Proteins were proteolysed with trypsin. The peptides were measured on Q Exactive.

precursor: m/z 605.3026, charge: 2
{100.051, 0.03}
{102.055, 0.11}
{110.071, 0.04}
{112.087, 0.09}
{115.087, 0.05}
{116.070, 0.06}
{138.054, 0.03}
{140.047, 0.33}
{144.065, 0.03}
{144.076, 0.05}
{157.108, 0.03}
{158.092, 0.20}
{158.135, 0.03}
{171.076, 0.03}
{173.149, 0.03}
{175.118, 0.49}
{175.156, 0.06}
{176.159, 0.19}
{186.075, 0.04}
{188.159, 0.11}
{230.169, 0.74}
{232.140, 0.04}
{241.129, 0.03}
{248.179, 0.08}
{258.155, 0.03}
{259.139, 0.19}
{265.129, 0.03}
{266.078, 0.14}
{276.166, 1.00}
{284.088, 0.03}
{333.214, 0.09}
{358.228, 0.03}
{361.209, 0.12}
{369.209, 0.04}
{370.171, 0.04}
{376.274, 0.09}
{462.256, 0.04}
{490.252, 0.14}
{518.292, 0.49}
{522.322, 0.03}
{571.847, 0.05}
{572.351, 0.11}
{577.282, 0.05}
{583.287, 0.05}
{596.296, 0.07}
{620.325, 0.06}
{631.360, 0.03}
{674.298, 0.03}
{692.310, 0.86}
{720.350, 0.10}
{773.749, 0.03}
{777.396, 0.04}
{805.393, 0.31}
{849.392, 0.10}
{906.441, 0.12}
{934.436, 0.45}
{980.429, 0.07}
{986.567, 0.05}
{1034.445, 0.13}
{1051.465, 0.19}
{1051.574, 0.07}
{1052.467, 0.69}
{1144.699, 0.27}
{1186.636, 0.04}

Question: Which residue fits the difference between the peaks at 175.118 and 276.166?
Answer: Gap of 101.048 observed, consistent with residue mass 101.048 for threonine (T).

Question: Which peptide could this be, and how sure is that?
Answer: [+229.1629]-MESDLETR - 99%

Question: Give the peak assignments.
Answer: imm E at 102.055 | imm R-NH3 at 112.087 | y1-H2O+ at 157.108 | y1-NH3+ at 158.092 | y1+ at 175.118 | tag ion at 230.169 | y2-H2O+ at 258.155 | y2-NH3+ at 259.139 | y2+ at 276.166 | a1+ at 333.214 | b1+ at 361.209 | a2+ at 462.256 | b2+ at 490.252 | y4+ at 518.292 | b3+ at 577.282 | parent-H2O++ at 596.296 | b4-H2O+ at 674.298 | b4+ at 692.310 | y6+ at 720.350 | a5+ at 777.396 | b5+ at 805.393 | y7+ at 849.392 | a6+ at 906.441 | b6+ at 934.436

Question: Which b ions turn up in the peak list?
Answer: b1, b2, b3, b4, b5 and b6.